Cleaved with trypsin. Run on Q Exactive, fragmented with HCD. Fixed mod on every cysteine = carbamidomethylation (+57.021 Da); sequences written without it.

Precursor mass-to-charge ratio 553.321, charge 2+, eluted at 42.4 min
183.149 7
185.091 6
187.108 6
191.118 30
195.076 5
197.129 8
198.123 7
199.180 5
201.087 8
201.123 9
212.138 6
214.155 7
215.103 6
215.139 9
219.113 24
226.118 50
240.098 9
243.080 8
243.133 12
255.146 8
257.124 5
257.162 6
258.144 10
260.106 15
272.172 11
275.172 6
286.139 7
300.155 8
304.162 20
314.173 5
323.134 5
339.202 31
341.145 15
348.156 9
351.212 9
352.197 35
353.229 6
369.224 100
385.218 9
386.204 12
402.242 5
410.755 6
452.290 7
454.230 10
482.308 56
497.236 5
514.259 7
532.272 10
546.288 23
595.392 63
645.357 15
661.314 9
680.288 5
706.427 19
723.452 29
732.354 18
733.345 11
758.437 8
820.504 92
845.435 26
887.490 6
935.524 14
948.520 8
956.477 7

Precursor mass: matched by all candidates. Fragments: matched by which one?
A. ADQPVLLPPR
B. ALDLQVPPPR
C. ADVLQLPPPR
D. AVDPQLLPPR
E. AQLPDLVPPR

D. In terms of matched b and y ions, the counts are 4 for A, 3 for B, 5 for C, 9 for D and 2 for E.

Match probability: 0.99
Assignments: y3+ at 369.224, y7+ at 820.504, y5+ at 595.392, y4+ at 482.308, internal PQ at 226.118, y3-NH3+ at 352.197, internal PQL at 339.202, y6+ at 723.452, y6-NH3+ at 706.427, internal DPQ at 341.145, y8+ at 935.524, y2+ at 272.172, a3+ at 258.144, internal DPQL at 454.230, y3-H2O+ at 351.212, y2-NH3+ at 255.146, internal PQ-CO at 198.123, b3+ at 286.139, internal PQLL at 452.290, internal VD-CO at 187.108, y7++ at 410.755, internal VD at 215.103, y7-NH3++ at 402.242
Probable second peptide in the scan: MQLADLEER (2+), giving b2+ at 260.106, y2+ at 304.162, y4+ at 546.288, y5+ at 661.314, y6+ at 732.354, y7+ at 845.435